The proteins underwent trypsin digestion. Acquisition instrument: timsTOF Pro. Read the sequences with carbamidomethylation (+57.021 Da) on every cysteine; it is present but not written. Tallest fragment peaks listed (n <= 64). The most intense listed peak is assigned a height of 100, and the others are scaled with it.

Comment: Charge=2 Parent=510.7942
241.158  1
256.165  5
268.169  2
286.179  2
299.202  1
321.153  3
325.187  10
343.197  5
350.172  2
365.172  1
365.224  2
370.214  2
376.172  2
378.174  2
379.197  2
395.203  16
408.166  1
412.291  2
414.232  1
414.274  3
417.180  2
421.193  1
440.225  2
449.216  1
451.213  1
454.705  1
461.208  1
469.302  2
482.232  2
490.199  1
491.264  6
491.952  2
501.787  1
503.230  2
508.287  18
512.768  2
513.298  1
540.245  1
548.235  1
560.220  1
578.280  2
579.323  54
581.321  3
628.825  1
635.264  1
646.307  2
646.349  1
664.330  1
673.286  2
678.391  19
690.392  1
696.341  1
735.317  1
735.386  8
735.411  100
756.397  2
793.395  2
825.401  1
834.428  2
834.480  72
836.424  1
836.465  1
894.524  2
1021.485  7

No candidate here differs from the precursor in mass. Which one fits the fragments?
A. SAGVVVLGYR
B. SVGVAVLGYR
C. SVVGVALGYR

Answer: C
Matched fragment ions of the b and y series: 4 for A, 7 for B and 9 for C.

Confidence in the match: very high
Assignments: y3 395.203, y4 508.287, y5 579.323, y6 678.391, y7 735.411, y8 834.480, b3 286.179, b4 343.197, b6 513.298, y2-NH3 321.153, y3-NH3 378.174, y4-NH3 491.264, b4-H2O 325.187, precursor-H2O++ 501.787, internal-VVG 256.165